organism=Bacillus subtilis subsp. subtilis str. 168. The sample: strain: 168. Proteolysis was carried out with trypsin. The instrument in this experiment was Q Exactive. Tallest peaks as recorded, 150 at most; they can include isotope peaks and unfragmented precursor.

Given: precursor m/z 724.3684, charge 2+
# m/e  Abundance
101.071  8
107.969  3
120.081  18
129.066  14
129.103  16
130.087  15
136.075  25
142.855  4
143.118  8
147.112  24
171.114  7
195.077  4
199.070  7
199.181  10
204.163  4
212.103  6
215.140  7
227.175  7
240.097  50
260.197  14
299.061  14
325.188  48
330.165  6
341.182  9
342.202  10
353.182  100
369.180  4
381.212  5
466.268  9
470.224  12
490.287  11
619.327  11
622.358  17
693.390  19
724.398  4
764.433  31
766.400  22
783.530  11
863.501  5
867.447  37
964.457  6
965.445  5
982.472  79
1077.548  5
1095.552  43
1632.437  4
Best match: (pyro)-QQILDTFETEIK
How sure: 0.99
Runners-up: none
Modifications: cyclisation to pyroglutamate on the N-terminus; Precursor mass error: -1.4 ppm; Explained intensity: 72%; From protein: Acireductone dioxygenase (mtnD, O31669); Protein's organism: Bacillus subtilis; Residues whose order the peaks leave open: Q1-Q2, T9-E10
Ion assignments: 353.182 -> b3, 982.472 -> y8, 240.097 -> b2, 325.188 -> a3, 1095.552 -> y9, 867.447 -> y7, 147.112 -> y1, 766.400 -> y6, 120.081 -> imm(F), 129.103 -> y1-H2O, 130.087 -> y1-NH3, 260.197 -> y2, 490.287 -> y4, 619.327 -> y5, 342.202 -> int(ILD), 199.181 -> int(IL-CO), 466.268 -> b4, 101.071 -> imm(Q), 227.175 -> int(IL), 330.165 -> int(LDT), 212.103 -> a2, 964.457 -> y8-H2O, 1077.548 -> y9-H2O, 965.445 -> y8-NH3